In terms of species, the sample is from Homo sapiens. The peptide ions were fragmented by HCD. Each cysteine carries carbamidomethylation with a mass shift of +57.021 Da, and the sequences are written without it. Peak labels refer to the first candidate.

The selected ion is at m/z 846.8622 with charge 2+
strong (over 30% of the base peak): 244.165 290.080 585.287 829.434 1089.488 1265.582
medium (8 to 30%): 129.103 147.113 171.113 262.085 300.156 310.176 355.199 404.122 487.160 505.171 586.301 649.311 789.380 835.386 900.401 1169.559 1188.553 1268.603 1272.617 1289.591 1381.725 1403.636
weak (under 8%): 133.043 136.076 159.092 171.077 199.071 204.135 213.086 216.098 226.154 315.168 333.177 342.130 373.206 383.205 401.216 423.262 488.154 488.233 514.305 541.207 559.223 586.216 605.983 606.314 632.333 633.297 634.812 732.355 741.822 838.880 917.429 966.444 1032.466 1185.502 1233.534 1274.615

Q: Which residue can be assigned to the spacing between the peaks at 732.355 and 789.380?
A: Here the gap is 57.025, a match for glycine (G) with its residue mass of 57.021.

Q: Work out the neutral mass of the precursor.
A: 1691.710 Da, the result of (m/z minus 1.00728) times 2.

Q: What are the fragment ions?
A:
y1-H2O 129.103
a1 133.043
y1 147.113
internal PD 213.086
internal NT 216.098
y2-H2O 226.154
y2 244.165
a2 262.085
b2 290.080
internal NTV 315.168
internal PDE 342.130
y3-H2O 355.199
y3 373.206
b3 404.122
b4-H2O 487.160
y4 488.233
b4 505.171
y5 585.287
y6 732.355
y7 789.380
y8-NH3 900.401
y8 917.429
y9 1032.466
y10 1089.488
y11 1188.553
y12 1289.591
y13 1403.636

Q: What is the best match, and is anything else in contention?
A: CENTVGDQGFPDEPK
Certainty: 0.99